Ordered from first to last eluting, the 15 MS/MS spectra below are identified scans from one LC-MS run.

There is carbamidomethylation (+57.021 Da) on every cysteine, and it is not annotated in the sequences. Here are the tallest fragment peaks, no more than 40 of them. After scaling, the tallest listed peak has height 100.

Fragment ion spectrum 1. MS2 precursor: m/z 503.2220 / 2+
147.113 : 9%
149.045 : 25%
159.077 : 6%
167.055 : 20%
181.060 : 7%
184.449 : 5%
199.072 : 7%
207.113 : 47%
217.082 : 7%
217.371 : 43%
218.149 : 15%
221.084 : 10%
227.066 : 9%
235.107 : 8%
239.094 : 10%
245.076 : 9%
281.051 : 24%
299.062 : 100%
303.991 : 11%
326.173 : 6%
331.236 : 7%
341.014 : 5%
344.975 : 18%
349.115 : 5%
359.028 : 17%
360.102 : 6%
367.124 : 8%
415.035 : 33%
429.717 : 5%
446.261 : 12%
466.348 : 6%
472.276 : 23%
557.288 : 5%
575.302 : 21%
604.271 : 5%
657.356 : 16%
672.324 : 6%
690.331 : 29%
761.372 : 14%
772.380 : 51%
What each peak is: 147.11 y1, 217.08 a2, 218.15 y2, 227.07 b2-H2O, 245.08 b2, 331.24 y3, 360.10 internal DED, 446.26 y4, 557.29 y5-H2O, 575.30 y5, 672.32 y6-H2O, 690.33 y6, 761.37 y7
Leading candidate: EDADEDIAK - very strong, 99%

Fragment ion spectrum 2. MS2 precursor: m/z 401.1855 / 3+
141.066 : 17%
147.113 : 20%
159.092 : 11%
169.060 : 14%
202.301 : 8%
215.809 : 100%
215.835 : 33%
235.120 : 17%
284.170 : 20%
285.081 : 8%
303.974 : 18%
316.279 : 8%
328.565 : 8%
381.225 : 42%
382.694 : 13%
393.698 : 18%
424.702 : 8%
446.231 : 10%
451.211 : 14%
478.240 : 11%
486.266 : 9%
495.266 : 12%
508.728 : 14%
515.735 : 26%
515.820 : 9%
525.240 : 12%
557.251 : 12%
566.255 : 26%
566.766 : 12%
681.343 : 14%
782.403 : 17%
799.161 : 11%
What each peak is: 147.11 y1, 159.09 Imm-W, 169.06 b2-NH3, 284.17 y2, 381.23 y3, 382.69 y6-H2O²⁺, 478.24 y4-NH3, 495.27 y4, 508.73 y8²⁺, 557.25 y9-NH3²⁺, 681.34 y5, 782.40 y6
Leading candidate: ANSM(+15.99)TWNPHK - very strong, 99%

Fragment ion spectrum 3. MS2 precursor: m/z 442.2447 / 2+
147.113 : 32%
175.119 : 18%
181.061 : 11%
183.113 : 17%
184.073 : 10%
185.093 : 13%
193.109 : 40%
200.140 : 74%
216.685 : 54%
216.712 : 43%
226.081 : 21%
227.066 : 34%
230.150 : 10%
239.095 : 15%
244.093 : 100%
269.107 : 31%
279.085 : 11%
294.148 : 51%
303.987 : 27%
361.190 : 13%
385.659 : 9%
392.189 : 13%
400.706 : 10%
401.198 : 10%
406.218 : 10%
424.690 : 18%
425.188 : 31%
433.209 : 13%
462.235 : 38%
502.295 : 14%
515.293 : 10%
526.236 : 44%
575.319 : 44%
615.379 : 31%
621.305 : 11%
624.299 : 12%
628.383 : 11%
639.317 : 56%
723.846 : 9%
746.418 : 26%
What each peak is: 147.11 y1, 269.11 b2, 502.30 y5, 615.38 y6, 624.30 b6, 746.42 y7
Leading candidate: HMIGGQLK - strong, 90%

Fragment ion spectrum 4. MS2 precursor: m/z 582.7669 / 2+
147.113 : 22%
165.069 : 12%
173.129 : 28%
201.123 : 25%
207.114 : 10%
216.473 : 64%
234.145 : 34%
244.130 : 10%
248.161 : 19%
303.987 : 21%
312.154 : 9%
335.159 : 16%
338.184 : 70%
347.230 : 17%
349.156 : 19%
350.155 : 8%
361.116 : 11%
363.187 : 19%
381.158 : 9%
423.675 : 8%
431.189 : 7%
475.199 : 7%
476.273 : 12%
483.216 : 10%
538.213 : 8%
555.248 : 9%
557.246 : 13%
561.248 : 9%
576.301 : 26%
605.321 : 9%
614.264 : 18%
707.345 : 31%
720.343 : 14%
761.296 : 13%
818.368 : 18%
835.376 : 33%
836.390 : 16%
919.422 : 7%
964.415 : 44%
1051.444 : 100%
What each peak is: 147.11 y1, 173.13 a2, 201.12 b2, 248.16 y2, 312.15 b3-H2O, 363.19 y3, 476.27 y4, 605.32 y5, 720.34 y6, 835.38 y7, 964.42 y8, 1051.44 y9
Leading candidate: ISEDDEIDTK - very strong, 99%
Further peaks fit a co-eluting peptide: FSHGQGM(+15.99)M(+15.99)QMNDLSK, 3+, precursor 581.58. Ions: 234.15 y2, 347.23 y3, 557.25 b5, 576.30 y5, 707.35 y6

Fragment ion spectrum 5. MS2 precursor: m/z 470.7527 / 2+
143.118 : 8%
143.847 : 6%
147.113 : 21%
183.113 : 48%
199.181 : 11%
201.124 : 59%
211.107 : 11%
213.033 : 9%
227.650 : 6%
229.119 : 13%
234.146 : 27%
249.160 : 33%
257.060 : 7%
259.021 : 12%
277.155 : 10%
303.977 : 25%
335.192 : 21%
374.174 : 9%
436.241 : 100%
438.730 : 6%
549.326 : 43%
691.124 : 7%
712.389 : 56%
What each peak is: 147.11 y1, 201.12 a2, 211.11 b2-H2O, 229.12 b2, 234.15 y2, 249.16 internal YI-CO, 277.16 internal YI, 335.19 y3, 374.17 b3-H2O, 436.24 y4, 549.33 y5, 712.39 y6
Leading candidate: EVYITTSK - very strong, 99%

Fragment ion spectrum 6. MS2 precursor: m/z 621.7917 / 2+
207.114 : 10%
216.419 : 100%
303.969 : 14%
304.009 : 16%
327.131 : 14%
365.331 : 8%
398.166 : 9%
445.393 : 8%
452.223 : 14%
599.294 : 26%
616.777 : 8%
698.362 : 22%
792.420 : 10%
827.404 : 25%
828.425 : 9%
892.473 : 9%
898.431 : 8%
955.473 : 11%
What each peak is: 327.13 b4-H2O, 398.17 b5-H2O, 452.22 y3, 599.29 y4, 698.36 y5, 827.40 y6, 898.43 y7, 955.47 y8
Leading candidate: ESAGAEVFYNR - very strong, 99%

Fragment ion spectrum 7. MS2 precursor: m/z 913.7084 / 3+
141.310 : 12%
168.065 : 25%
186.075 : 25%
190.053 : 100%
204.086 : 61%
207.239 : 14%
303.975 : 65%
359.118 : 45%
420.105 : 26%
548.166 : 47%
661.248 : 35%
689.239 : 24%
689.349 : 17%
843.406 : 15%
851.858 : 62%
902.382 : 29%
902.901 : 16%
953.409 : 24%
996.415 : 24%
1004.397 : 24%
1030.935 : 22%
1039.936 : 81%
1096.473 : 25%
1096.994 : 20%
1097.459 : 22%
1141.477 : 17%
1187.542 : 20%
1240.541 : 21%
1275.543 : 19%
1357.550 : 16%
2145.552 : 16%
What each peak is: 190.05 b1, 359.12 internal DDQ, 420.11 b3, 548.17 b4, 661.25 b5, 851.86 y14²⁺, 902.38 y15²⁺, 996.42 y17²⁺, 1004.40 y8, 1030.94 y18-H2O²⁺, 1039.94 y18²⁺, 1096.47 y19²⁺, 1141.48 y9, 1240.54 y10, 1275.54 y22²⁺
Leading candidate: (+42.01)-M(+15.99)DDQISSTTPSYDVHHDDEGEFR - strong, 90%

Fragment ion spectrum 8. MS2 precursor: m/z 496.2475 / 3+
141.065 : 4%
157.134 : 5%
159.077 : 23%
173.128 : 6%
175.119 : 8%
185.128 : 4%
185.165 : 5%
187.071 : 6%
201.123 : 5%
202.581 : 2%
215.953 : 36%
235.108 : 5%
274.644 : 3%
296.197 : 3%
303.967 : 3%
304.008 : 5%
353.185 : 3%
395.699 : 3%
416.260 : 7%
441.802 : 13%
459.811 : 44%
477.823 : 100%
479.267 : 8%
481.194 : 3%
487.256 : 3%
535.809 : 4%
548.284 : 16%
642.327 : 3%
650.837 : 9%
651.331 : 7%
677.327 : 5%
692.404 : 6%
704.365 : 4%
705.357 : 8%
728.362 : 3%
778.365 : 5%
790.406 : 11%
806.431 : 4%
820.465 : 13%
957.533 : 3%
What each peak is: 159.08 a2, 175.12 y1, 187.07 b2, 416.26 y3, 479.27 y7²⁺, 535.81 y8²⁺, 642.33 y10-NH3²⁺, 650.84 y10²⁺, 692.40 y5, 820.47 y6, 957.53 y7
Leading candidate: DADDIHQYLLQR - very strong, 99%

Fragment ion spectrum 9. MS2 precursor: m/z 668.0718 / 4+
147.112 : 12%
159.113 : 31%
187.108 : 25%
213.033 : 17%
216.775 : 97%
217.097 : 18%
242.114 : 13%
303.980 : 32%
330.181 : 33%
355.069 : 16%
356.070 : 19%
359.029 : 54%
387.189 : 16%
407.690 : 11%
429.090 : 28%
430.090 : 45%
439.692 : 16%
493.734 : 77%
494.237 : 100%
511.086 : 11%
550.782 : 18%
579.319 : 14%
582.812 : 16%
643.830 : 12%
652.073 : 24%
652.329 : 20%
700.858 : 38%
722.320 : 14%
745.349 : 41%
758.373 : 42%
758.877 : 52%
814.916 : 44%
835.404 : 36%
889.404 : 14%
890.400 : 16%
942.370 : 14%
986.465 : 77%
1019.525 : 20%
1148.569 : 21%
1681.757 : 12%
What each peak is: 147.11 y1, 579.32 y11²⁺, 643.83 y12²⁺, 652.07 precursor-CH4SO⁴⁺, 652.33 precursor-CH4SO⁴⁺+i, 700.86 y13²⁺, 758.37 y14²⁺, 758.88 y14²⁺+i, 814.92 y15²⁺, 942.37 b8
Leading candidate: M(+15.99)DWLHGEGVLDNEGRPVAAETQTK - strong, 90%

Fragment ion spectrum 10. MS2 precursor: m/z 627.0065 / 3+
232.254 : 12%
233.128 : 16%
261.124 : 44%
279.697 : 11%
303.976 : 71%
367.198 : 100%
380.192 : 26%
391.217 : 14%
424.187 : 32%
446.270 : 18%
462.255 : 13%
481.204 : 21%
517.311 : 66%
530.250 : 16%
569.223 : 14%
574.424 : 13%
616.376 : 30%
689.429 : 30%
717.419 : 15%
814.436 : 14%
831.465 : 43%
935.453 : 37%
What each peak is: 380.19 b3, 446.27 y4, 517.31 y5, 616.38 y6, 717.42 y7, 814.44 y8-NH3, 831.47 y8, 935.45 b9
Leading candidate: EHIIGQEGAINTVASAIR - strong, 90%

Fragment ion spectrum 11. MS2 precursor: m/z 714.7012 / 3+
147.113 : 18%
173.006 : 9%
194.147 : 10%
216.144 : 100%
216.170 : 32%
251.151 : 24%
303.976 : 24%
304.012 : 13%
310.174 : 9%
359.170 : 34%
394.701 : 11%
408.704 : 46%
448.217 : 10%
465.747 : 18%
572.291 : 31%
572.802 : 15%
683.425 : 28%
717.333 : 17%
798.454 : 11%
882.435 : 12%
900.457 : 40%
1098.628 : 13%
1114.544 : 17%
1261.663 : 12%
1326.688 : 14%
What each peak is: 147.11 y1, 251.15 b2, 359.17 b6²⁺, 408.70 b7²⁺, 572.29 b10²⁺, 717.33 b6, 882.44 y8-H2O, 900.46 y8, 1114.54 y10, 1326.69 y12
Leading candidate: LHDVDHVLVDVGTGYFVEK - strong, 90%

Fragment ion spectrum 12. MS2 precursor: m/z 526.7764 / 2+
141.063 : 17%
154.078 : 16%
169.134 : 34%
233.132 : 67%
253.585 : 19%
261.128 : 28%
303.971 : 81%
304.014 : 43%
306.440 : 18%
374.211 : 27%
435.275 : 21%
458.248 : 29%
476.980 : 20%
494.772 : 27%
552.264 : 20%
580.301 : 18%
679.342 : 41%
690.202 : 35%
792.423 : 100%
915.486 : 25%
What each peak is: 233.13 a2, 261.13 b2, 374.21 b3, 435.28 y3, 679.34 y5, 792.42 y6
Leading candidate: M(+15.99)LLEDFIR - strong, 90%

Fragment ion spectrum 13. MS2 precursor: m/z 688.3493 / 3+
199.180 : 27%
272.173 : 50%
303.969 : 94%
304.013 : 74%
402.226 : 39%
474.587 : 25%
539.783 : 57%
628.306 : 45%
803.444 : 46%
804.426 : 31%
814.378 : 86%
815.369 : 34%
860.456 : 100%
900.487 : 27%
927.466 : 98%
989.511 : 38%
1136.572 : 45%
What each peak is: 272.17 y2, 402.23 y7²⁺, 628.31 b6, 803.44 y7, 814.38 b7, 860.46 y8, 927.47 b8, 989.51 y9, 1136.57 y10
Leading candidate: RVAGDEWLFEGPGTYIPR - strong, 90%

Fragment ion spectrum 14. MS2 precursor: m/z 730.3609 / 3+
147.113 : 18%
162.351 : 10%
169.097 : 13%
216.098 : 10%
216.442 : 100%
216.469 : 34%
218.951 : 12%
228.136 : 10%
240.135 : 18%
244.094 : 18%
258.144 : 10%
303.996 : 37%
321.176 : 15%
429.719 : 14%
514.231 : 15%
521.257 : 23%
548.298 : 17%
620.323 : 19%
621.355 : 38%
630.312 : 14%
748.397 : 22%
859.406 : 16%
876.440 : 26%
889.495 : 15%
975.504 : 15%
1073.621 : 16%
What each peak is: 147.11 y1, 240.14 b3-H2O, 258.14 b3, 321.18 y3, 429.72 y8-H2O²⁺, 521.26 y5, 620.32 y6, 630.31 b7, 859.41 y8-NH3, 876.44 y8, 975.50 y9
Leading candidate: GVTDSAVQAAQDAVQQVAESSK - strong, 90%

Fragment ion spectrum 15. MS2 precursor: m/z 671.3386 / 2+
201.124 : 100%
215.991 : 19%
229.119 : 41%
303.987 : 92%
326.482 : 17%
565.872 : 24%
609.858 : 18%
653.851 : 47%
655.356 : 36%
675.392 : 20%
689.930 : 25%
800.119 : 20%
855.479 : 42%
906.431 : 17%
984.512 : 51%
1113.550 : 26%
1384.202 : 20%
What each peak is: 201.12 a2, 229.12 b2, 655.36 y5, 855.48 y7, 984.51 y8, 1113.55 y9
Leading candidate: DLEESLYFGLR - strong, 90%

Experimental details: Biological source: Danio rerio. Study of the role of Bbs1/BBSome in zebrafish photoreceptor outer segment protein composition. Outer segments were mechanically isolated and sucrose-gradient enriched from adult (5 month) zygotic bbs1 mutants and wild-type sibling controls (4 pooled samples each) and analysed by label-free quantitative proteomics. The sample: material: photoreceptor outer segments (retina); genotype: bbs1 knockout; time: adult, 5 months; extract: sucrose gradient enriched outer segments. The protein sample was treated with trypsin for digestion. Mass spectrometer: Q Exactive HF. Fragmentation method: HCD.